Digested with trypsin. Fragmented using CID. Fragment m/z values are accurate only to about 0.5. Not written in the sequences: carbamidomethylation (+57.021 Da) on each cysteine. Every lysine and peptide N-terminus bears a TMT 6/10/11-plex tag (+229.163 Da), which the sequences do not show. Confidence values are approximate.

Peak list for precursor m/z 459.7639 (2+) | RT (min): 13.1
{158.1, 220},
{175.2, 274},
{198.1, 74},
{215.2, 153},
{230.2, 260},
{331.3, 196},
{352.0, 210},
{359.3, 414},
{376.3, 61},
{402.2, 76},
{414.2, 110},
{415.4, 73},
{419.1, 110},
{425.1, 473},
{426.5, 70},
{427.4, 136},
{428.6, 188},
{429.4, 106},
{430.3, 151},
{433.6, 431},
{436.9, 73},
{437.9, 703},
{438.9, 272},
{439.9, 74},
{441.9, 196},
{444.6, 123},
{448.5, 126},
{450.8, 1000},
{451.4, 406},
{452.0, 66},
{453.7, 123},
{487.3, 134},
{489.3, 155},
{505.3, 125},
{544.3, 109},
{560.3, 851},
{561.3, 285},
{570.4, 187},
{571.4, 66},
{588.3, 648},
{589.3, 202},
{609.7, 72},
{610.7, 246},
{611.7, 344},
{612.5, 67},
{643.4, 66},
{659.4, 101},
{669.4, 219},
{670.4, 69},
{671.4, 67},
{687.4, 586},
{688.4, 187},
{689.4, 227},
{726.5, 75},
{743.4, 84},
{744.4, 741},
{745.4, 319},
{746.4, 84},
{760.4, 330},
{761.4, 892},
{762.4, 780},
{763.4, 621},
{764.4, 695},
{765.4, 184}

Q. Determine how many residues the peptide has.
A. Its length is 7 residues.

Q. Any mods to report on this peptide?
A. The answer is no.

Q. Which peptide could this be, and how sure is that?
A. EAGTVGR (secure)

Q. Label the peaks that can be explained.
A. 158.1 = y1-NH3; 175.2 = y1; 331.3 = y3 or a1; 359.3 = b1; 402.2 = a2; 430.3 = b2; 450.8 = parent-H2O++; 487.3 = b3; 489.3 = y5; 560.3 = y6; 561.3 = y6 isotope; 570.4 = b4-H2O; 588.3 = b4; 589.3 = b4 isotope; 659.4 = a5; 669.4 = b5-H2O; 670.4 = b5-H2O isotope; 687.4 = b5; 688.4 = b5 isotope; 726.5 = b6-H2O; 744.4 = b6; 745.4 = b6 isotope